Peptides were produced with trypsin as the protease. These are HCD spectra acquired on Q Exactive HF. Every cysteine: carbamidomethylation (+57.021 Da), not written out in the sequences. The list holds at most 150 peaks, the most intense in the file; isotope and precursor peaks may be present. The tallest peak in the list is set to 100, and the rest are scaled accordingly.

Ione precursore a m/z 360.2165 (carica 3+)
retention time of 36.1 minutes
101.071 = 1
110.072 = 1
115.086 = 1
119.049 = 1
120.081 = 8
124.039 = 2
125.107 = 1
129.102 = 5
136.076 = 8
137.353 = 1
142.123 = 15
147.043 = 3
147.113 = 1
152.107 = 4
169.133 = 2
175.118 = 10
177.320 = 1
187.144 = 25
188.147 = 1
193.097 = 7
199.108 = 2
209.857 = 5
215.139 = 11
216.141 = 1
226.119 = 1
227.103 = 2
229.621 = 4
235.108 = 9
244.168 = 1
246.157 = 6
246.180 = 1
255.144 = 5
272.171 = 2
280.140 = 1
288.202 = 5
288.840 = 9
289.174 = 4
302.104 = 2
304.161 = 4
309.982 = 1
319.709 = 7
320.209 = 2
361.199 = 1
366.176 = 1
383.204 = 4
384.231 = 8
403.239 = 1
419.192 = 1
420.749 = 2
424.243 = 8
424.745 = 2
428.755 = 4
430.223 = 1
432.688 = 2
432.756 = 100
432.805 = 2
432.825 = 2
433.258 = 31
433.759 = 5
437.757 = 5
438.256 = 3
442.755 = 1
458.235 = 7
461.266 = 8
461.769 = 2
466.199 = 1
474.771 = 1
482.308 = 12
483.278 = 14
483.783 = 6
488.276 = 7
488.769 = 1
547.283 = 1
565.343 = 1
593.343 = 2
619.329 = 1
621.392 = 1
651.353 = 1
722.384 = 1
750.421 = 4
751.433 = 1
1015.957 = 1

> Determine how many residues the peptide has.
It has 9 residues.

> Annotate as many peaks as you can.
175.118 y1
272.171 y2
482.308 y4
319.709 y5 2+
384.231 y6 2+
432.756 y7 2+
288.840 y7 3+
483.278 y8 2+
215.139 b2
255.144 y2-NH3
750.421 y6-NH3
424.243 y7-NH3 2+
474.771 y8-NH3 2+
187.144 a2
199.108 int. TP
227.103 int. PE
383.204 int. PER
593.343 int. PERPL
188.147 a2 M+1
216.141 b2 M+1
289.174 y7 3+ M+1
320.209 y5 2+ M+1
424.745 y7-NH3 2+ M+1
433.258 y7 2+ M+1
433.759 y7 2+ M+2
483.783 y8 2+ M+1

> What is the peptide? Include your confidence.
ITPERPLPR - almost certain